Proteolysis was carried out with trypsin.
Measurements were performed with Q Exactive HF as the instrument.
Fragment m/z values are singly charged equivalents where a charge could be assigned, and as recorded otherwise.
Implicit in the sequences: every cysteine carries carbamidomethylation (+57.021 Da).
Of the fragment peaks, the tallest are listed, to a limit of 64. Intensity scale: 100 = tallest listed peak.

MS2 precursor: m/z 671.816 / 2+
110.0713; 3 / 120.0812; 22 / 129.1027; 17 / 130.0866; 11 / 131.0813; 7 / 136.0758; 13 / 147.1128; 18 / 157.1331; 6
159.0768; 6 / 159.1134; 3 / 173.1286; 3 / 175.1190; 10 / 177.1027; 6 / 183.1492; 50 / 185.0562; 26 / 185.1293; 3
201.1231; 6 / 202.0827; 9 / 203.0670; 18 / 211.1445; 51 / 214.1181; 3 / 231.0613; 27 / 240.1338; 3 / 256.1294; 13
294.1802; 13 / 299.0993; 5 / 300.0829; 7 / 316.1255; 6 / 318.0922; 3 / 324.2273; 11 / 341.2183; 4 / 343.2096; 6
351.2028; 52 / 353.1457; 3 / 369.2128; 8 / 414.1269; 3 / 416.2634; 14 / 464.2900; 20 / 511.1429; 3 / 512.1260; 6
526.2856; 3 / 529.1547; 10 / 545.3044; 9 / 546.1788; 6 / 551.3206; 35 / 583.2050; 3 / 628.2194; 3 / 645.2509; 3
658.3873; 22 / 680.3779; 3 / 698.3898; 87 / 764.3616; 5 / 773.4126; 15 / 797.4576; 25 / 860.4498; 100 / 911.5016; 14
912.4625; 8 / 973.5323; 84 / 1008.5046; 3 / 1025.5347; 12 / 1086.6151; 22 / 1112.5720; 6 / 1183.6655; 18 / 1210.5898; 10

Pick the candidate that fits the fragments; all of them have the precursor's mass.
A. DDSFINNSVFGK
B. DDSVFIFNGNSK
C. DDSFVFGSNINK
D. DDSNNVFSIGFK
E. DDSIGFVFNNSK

D
b and y ions with a match: 6 for A, 5 for B, 5 for C, 14 for D and 6 for E.

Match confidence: confident, 99%
What each peak is: 147.11 y1; 294.18 y2; 351.20 y3; 464.29 y4; 551.32 y5; 698.39 y6; 797.46 y7; 911.50 y8; 1025.53 y9; 1112.57 y10; 231.06 b2; 318.09 b3; 546.18 b5; 645.25 b6; 129.10 y1-H2O; 130.09 y1-NH3; 680.38 y6-H2O; 1008.50 y9-NH3; 1210.59 y11-NH3; 300.08 b3-H2O; 414.13 b4-H2O; 529.15 b5-NH3; 628.22 b6-NH3; 203.07 a2; 173.13 internal SI-CO; 201.12 internal SI; 202.08 internal SN; 214.12 internal NV; 316.13 internal SNN; 120.08 Imm-F